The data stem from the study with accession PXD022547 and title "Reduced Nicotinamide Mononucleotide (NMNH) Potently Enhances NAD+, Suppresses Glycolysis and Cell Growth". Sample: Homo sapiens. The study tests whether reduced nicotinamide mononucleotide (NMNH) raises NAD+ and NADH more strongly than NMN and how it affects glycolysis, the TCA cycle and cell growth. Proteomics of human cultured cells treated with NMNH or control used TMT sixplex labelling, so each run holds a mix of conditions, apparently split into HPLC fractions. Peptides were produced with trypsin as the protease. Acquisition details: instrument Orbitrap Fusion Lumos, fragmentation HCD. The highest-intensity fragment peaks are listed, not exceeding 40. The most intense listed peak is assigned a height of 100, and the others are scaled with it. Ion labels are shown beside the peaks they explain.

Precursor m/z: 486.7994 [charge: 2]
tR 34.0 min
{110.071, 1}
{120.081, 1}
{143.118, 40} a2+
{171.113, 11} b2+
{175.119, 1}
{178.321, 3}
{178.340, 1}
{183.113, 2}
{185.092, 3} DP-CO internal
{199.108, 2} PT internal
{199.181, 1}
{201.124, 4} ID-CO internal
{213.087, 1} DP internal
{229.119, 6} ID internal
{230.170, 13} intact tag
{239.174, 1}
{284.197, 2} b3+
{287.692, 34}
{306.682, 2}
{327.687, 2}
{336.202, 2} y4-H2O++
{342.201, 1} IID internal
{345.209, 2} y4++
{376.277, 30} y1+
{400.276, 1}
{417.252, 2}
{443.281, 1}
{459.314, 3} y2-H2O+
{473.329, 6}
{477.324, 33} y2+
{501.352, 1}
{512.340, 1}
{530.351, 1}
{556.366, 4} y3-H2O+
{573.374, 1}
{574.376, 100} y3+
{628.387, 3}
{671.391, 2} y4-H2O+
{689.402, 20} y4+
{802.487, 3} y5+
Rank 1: GIIDPTK(tmt) (firm, 99%)
Mass error: -1.2 ppm
Matched intensity: 80%
Cleavages seen: 5 of 6
Source protein: 60 kDa heat shock protein, mitochondrial (HSPD1, P10809)
Taxon: Homo sapiens
Neutral mass: 971.584 Da
Residues the ladder does not order: G1-I2